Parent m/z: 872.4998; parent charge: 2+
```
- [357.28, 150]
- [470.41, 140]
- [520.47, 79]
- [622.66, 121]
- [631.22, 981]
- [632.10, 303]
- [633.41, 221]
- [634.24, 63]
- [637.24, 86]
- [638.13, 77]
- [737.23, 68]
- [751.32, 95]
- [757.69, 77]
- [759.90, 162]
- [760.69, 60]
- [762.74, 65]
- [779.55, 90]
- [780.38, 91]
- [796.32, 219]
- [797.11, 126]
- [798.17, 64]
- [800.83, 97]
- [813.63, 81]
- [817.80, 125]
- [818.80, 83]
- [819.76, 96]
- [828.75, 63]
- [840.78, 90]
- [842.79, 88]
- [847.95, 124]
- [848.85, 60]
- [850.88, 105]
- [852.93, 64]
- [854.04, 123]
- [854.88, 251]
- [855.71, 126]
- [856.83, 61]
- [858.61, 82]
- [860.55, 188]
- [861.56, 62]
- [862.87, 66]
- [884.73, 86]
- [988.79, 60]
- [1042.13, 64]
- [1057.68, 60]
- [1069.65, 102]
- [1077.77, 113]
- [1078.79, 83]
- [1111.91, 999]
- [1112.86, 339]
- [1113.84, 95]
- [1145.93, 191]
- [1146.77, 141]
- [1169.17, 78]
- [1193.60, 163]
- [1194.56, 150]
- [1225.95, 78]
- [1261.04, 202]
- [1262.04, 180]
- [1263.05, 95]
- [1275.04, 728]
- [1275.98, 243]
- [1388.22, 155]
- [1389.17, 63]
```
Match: DQIIYPLTLNEAIIK
How sure: 0.90
Modified residues: none | Mass error: +1.8 ppm | Bond coverage: 6 of 14 | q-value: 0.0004 | Observed mass: 1742.985 Da | Residues the ladder does not order: D1-Q2, P6-T8, N10-K15
Marked peaks: 357.28 b3, 470.41 b4, 633.41 b5, 634.24 b5 iso1, 751.32 y13(2+), 800.83 y7, 884.73 y8-17, 1057.68 b9, 1111.91 y10, 1112.86 y10 iso1, 1275.04 y11, 1275.98 y11 iso1, 1388.22 y12, 1389.17 y12 iso1

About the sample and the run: The sample was taken from Selaginella moellendorffii. Recorded for this sample: run type: fraction series; material: green tissue; extract: native protein extract, size exclusion chromatography; fraction: SEC fraction 06. The protease used was trypsin. The spectra were recorded on Orbitrap Fusion Lumos. MS2 resolution: low (0.5 m/z tolerance).